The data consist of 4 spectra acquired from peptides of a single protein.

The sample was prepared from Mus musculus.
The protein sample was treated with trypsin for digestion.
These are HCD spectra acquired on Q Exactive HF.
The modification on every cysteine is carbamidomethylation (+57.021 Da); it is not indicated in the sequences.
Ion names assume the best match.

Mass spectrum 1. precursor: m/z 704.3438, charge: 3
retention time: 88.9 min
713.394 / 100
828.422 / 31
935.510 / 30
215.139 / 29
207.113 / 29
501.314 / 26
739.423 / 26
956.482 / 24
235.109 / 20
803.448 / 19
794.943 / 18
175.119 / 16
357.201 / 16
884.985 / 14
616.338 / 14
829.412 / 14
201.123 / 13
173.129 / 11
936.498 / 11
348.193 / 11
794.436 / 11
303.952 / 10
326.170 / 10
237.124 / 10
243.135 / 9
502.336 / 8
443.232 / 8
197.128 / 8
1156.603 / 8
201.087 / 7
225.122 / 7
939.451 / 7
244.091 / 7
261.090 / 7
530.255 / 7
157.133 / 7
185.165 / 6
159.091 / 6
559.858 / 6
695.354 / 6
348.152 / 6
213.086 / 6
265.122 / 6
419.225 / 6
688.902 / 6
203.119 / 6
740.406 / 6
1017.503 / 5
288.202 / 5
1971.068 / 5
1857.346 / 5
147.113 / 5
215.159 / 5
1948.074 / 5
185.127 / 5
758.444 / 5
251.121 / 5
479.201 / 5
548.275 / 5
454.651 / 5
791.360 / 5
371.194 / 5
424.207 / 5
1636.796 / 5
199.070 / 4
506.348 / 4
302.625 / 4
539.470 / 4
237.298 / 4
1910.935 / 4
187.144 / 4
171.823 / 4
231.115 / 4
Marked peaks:
175.119 → y1 +R
501.314 → y4 +LNV
616.338 → y5 +D
713.394 → y6 +P
357.201 → y6++
828.422 → y7 +D
956.482 → y8 +Q
1156.603 → y10 +SL
235.109 → b2 +SF
348.193 → b3 +I
419.225 → b4 +A
548.275 → b5 +E
939.451 → y8-NH3
530.255 → b5-H2O
207.113 → a2
157.133 → internal-IA-CO
173.129 → internal-SL-CO
185.127 → internal-IA
201.087 → internal-AE
201.123 → internal-SL
213.086 → internal-DP
244.091 → internal-QD
261.090 → internal-ME
326.170 → internal-PDL
Candidate peptides:
1. SFIAEFMESLQDPDLNVR | 0.99

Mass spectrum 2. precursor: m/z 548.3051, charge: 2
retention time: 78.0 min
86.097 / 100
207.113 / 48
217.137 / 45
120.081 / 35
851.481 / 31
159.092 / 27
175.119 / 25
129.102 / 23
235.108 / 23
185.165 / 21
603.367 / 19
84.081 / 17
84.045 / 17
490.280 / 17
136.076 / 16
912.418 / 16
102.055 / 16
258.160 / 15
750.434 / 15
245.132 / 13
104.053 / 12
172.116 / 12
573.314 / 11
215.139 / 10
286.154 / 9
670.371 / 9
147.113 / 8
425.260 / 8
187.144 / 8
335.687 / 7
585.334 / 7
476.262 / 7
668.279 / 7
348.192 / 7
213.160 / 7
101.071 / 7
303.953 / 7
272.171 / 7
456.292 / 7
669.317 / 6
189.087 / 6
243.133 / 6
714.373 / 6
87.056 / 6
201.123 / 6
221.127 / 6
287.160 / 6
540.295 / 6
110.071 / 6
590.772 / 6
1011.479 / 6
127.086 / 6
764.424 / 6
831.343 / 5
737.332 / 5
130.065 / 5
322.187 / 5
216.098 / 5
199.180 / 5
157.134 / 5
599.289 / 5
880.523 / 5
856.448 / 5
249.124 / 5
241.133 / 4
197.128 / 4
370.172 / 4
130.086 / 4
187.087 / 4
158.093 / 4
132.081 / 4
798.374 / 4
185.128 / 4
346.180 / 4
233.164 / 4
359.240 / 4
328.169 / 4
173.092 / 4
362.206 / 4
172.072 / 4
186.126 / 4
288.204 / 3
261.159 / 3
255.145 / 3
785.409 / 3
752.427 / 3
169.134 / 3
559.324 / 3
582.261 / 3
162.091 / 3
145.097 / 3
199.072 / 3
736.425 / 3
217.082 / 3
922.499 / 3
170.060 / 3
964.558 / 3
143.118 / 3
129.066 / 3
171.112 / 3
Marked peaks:
175.119 → y1 +R
359.240 → y3 +LA
490.280 → y4 +M
603.367 → y5 +I
750.434 → y6 +F
851.481 → y7 +T
964.558 → y8 +L
245.132 → b2 +ML
346.180 → b3 +T
158.093 → y1-NH3
328.169 → b3-H2O
217.137 → a2
362.206 → internal-LTF
86.097 → imm. L/I
104.053 → imm. M
120.081 → imm. F
Candidate peptides:
1. MLTFIMLAR | 0.99
Probably co-isolated: LAFLNVQAAEEALPR, charge 3, m/z 547.97; its peaks: b2 185.128, y2 272.171, y4 456.292, b5 559.324, y5 585.334, y6 714.373, y8 856.448

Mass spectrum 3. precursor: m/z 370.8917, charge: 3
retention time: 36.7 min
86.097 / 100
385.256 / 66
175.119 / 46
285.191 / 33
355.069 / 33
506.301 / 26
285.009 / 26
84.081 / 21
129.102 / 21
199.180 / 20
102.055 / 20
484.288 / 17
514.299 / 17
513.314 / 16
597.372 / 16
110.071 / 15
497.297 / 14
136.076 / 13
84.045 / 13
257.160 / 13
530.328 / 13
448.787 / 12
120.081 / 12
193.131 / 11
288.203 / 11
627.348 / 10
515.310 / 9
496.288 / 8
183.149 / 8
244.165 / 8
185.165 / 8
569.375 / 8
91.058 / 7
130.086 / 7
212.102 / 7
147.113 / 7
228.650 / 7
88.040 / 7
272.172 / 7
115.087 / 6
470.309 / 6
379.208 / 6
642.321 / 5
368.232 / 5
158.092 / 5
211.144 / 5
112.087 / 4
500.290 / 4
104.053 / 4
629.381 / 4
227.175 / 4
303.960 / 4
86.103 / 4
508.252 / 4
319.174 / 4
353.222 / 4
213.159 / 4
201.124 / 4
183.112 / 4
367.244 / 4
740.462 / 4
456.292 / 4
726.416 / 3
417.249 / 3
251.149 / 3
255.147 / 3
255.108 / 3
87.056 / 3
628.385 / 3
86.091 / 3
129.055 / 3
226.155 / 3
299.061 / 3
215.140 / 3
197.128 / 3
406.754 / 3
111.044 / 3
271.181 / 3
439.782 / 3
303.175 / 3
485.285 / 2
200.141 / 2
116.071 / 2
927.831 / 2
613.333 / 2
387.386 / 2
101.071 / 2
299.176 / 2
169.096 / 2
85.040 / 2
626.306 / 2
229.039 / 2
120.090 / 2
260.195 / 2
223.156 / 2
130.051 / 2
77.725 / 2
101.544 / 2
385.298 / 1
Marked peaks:
175.119 → y1 +R
288.203 → y2 +L
385.256 → y3 +P
193.131 → y3++
514.299 → y4 +E
740.462 → y6 +LI
448.787 → y7++ +R
506.301 → y8++ +D
484.288 → b4
597.372 → b5 +I
726.416 → b6 +E
158.092 → y1-NH3
367.244 → y3-H2O
368.232 → y3-NH3
496.288 → y4-H2O
439.782 → y7-H2O++
497.297 → y8-H2O++
456.292 → a4
569.375 → a5
183.149 → internal-PL-CO
199.180 → internal-LI-CO
211.144 → internal-PL
227.175 → internal-LI
84.045 → imm. E-H2O
86.097 → imm. L/I
88.040 → imm. D
102.055 → imm. E
112.087 → imm. R-NH3
Candidate peptides:
1. VDRLIEPLR | 0.99

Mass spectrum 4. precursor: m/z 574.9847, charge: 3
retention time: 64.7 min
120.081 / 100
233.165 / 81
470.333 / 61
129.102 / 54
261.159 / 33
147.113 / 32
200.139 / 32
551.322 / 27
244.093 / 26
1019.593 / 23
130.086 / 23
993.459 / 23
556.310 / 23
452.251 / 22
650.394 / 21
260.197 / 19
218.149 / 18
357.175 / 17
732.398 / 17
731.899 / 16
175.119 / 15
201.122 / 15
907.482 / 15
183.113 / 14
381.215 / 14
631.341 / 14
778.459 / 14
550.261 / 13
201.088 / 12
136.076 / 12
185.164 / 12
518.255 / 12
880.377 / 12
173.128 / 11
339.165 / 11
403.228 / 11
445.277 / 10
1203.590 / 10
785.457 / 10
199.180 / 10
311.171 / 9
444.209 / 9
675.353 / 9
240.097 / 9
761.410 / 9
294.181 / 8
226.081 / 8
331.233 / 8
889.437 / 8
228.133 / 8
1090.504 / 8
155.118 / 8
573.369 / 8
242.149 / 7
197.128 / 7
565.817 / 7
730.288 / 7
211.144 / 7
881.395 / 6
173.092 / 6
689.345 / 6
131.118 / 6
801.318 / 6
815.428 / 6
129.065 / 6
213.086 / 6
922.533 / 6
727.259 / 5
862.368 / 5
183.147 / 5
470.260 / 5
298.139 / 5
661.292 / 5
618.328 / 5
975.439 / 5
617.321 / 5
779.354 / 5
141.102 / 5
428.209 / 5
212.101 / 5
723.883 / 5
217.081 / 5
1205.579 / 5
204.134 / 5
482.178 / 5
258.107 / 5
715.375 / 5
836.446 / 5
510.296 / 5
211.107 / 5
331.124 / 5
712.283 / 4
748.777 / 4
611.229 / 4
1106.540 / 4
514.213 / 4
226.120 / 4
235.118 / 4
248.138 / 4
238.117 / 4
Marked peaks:
147.113 → y1 +K
260.197 → y2 +L
470.333 → y4 +PL
922.533 → y8
1019.593 → y9 +P
510.296 → y9++
675.353 → y12++ +SDQ
731.899 → y13++ +I
261.159 → b2 +FL
129.102 → y1-H2O
130.086 → y1-NH3
565.817 → y10-NH3++
233.165 → a2
331.124 → internal-SDQ
444.209 → internal-ISDQ
550.261 → internal-PHSID
120.081 → imm. F
732.398 → y13++ iso1
Candidate peptides:
1. FLISDQPHSIDPLLK | 0.99

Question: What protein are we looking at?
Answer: Cullin-associated NEDD8-dissociated protein 2 (Cand2, Q6ZQ73).

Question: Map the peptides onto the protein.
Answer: FLISDQPHSIDPLLK (995-1009), SFIAEFMESLQDPDLNVR (1010-1027), MLTFIMLAR (1125-1133), VDRLIEPLR (1146-1154).

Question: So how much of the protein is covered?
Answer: Sequence coverage: 51/1235 residues, 4%.